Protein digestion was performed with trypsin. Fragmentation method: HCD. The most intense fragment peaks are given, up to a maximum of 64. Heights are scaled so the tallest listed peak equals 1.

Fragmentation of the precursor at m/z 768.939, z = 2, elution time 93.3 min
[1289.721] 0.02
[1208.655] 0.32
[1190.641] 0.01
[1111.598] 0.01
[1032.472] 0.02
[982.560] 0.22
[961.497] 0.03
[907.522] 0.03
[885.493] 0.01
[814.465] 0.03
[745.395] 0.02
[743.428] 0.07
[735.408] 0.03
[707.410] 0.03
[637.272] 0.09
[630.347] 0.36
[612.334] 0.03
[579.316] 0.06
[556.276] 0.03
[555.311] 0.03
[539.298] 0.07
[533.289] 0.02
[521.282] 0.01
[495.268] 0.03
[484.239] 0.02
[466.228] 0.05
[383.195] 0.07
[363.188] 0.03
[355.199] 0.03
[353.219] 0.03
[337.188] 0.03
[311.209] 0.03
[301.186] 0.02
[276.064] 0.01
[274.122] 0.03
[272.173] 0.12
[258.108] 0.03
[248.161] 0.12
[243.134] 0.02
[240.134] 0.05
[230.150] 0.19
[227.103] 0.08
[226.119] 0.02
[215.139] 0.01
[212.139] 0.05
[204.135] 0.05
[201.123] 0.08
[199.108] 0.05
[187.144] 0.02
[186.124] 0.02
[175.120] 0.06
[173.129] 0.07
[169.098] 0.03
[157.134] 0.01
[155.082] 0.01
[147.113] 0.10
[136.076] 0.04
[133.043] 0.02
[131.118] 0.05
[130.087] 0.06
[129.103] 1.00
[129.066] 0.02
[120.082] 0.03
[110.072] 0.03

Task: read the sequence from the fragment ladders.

The uncharged mass of the precursor at m/z 768.939 (2+) is 1535.863 Da.

y series, read from the C-terminus, beginning at water plus a proton (19.018):
y1 147.113: +128.095 = K
y2 248.161: +101.048 = T
y3 363.188: +115.027 = D
y5 533.289: +170.101 = a mass that would fit A + V, or G + L/I
y6 630.347: +97.058 = P
y7 743.428: +113.081 = L/I
y8 814.465: +71.037 = A
y9 885.493: +71.028 = A
y10 982.560: +97.067 = P
y11 1111.598: +129.038 = E
y12 1208.655: +97.057 = P
Whole peptide (MH+) minus the last y ion: 328.22 = an unresolved gap

b series, read from the N-terminus, beginning at a proton (1.007):
b2 201.123: +200.116 = a mass that would fit L/I + S, or T + V
b ion 555.311: +354.188 = an unresolved gap
b ion 907.522: +352.211 = an unresolved gap
b ion 1289.721: +382.199 = an unresolved gap
Last b ion to whole peptide (MH+, less water): 229.14 = a mass that would fit K + T

From b 201.123, y 1208.655 and the neutral mass: 128.10 = K

Reading, N- to C-terminus: <gap 200.116>KPEPAALP<gap 170.101>DTK (unresolved stretches are given as masses). Each L may be isoleucine.

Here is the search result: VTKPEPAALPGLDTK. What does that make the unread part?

- VT: calculated 200.116, observed 200.116
- GL: calculated 170.106, observed 170.101
The whole peptide comes to 1535.856 Da, against 1535.863 measured.

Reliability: high
Fragment annotation:
y1-H2O 129.103
y1-NH3 130.087
y1 147.113
int. PG 155.082
int. PA 169.098
a2 173.129
int. PE-CO 199.108
b2 201.123
int. PE 227.103
y2-H2O 230.150
int. PAA 240.134
y2 248.161
b3-H2O 311.209
int. KPE-H2O 337.188
int. PAAL 353.219
int. KPE 355.199
y3 363.188
int. PGLD 383.195
int. PEPAA 466.228
int. PGLDT 484.239
y5 533.289
b5 555.311
int. PEPAAL 579.316
y6-H2O 612.334
y6 630.347
y7 743.428
y8 814.465
y9 885.493
b9 907.522
y10 982.560
y11 1111.598
y12-H2O 1190.641
y12 1208.655
b13 1289.721